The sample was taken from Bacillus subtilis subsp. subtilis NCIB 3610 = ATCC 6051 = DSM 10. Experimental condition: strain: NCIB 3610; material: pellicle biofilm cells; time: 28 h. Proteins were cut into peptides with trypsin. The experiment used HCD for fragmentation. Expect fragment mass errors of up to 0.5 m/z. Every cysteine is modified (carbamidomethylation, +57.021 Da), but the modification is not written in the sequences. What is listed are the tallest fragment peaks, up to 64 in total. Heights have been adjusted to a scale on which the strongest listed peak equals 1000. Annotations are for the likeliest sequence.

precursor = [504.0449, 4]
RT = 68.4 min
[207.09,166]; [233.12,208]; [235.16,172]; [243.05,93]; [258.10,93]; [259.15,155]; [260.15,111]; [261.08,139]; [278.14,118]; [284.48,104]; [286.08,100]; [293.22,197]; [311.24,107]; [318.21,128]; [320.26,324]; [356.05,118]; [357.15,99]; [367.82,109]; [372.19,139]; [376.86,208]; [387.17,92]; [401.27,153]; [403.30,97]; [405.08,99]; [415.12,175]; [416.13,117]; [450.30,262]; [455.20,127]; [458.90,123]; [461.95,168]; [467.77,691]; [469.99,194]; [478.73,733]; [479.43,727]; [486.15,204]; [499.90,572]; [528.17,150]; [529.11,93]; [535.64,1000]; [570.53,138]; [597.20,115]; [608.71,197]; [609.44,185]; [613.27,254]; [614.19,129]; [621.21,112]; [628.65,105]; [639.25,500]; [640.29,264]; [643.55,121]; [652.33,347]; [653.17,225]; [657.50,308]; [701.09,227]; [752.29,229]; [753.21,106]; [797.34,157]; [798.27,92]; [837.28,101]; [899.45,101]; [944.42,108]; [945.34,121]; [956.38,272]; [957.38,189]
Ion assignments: y3 +LLR = 401.27 | y5 +HT = 639.25 | y5 2+ = 320.26 | y6 +L = 752.29 | y7 +F = 899.45 | y7 2+ = 450.30 | y8 +G = 956.38 | y8 2+ = 478.73 | y9 2+ +L = 535.64 | y10 2+ +F = 608.71 | y11 2+ +S = 652.33 | y12 3+ +P = 467.77 | b5 = 613.27 | b7 +PS = 797.34 | b8 +F = 944.42 | y5-H2O = 621.21 | b5 13C = 614.19 | y5 13C = 640.29 | y6 13C = 753.21 | b7 13C = 798.27 | y8 13C = 957.38
Top candidate: IKEELPSFLGFLHTLLR
Posterior probability: 0.99
Formula: C96H153N23O24
Precursor mass error: +2.3 ppm
Matched intensity: 47%
Backbone bonds with an ion: 9 of 16
From protein: Putative uncharacterized protein YvcB (yvcB, O06966)
Protein positions: 354-370
Observed mass: 2012.150 Da